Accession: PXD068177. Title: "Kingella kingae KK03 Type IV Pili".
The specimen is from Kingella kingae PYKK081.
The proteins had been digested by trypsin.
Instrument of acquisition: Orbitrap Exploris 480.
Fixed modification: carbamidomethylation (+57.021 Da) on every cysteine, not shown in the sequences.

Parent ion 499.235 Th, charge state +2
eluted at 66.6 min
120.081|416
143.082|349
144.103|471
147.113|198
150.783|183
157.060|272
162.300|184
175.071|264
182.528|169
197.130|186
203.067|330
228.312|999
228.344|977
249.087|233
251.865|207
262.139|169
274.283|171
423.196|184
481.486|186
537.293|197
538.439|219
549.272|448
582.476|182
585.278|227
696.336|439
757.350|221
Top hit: SDVFSWEK, probability 0.98
Modified residues: none
Elemental formula: C46H64N10O15
Calculated mass: 996.4553 Da
Share of listed intensity explained: 26%
From protein: Outer membrane protein assembly factor BamA (bamA, A0AAX2J2Y1)
Order not fixed by the main ion series: S1-D2, S5-E7
Fragment ions: F immonium = 120.08 | y1 = 147.11 | a2 = 175.07 | b2 = 203.07 | y4 = 549.27 | y5 = 696.34